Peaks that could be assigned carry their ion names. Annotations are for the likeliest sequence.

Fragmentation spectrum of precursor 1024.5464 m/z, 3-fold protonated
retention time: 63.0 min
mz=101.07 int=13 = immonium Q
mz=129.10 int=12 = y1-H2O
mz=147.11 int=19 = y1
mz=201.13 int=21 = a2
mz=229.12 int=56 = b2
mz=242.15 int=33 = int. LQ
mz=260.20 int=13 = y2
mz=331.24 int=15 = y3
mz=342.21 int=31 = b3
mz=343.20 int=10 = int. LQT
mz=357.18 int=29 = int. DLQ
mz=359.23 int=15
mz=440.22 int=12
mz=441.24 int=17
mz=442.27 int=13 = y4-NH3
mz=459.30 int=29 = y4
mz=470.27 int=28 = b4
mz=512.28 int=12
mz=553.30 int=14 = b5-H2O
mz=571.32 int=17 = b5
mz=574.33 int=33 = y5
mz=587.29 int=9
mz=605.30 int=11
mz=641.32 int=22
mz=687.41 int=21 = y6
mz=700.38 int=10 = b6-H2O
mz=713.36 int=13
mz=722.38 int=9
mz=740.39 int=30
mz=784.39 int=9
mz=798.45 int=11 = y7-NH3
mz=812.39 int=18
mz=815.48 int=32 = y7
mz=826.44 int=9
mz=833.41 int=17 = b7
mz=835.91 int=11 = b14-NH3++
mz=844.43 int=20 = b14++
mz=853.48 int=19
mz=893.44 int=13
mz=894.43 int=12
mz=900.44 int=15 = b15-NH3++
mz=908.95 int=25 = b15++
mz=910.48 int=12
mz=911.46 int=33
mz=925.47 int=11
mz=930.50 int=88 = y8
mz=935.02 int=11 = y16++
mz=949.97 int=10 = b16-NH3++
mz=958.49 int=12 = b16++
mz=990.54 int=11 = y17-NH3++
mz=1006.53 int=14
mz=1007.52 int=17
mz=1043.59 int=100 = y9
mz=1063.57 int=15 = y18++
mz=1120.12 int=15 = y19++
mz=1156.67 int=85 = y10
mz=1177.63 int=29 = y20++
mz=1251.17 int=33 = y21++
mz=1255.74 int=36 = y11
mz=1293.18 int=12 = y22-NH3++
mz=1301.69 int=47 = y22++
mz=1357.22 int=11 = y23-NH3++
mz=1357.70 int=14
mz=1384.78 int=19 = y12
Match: IDLQTFDLEQNKNQEVILDQIDQALK
ID confidence: 99%
PTMs: none; Chemical formula: C134H219N35O47; Mass error: +11.4 ppm; Measured neutral mass: 3070.617 Da

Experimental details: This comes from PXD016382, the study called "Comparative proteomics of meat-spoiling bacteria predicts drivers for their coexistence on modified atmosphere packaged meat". Sample details: material: bacterial cells; medium: meat simulation medium; time: exponential growth phase. The proteins underwent trypsin digestion. Precursors were fragmented using HCD; instrument: Q Exactive HF-X.